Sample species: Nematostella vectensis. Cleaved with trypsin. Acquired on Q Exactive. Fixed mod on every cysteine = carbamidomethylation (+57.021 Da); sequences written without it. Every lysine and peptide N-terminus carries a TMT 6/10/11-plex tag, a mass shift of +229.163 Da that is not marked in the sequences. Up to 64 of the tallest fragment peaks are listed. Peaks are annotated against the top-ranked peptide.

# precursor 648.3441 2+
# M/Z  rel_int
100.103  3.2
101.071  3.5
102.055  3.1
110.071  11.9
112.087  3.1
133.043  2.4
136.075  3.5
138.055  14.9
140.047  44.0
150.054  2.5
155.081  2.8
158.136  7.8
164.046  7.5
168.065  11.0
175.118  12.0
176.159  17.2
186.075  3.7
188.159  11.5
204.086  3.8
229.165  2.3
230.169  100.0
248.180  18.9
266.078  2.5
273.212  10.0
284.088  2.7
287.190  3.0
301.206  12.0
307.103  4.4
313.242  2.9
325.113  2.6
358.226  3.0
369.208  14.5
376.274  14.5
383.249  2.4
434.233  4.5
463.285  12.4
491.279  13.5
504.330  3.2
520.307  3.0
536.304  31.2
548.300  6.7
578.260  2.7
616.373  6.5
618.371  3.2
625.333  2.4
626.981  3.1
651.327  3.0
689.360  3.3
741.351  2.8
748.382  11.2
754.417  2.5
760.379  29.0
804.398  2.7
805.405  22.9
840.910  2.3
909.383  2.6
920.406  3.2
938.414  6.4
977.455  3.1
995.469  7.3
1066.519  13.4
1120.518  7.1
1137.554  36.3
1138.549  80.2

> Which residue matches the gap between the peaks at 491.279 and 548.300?
The observed gap, 57.021, agrees with the residue mass of glycine (G), 57.021.

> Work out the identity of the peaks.
376.27 is y1 +K, 536.30 is y2 +C, 651.33 is y3 +D, 748.38 is y4 +P, 805.41 is y5 +G, 995.47 is y6 +W(+3.99), 301.21 is b1 +A, 491.28 is b2 +W(+3.99), 548.30 is b3 +G, 760.38 is b5 +PD, 920.41 is b6 +C, 273.21 is a1, 463.29 is a2, 520.31 is a3, 133.04 is imm C(cam), 230.17 is whole tag

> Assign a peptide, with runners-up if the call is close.
- AW(+3.99)GPDCK (0.90)

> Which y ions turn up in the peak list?
y1, y2, y3, y4, y5 and y6.

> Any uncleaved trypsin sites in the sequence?
Zero.

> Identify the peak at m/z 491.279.
Ion: b2. m/z: 491.279. Corresponds to the first 2 residues (AW), charge 1+.

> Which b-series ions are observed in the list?
b1, b2, b3, b5 and b6.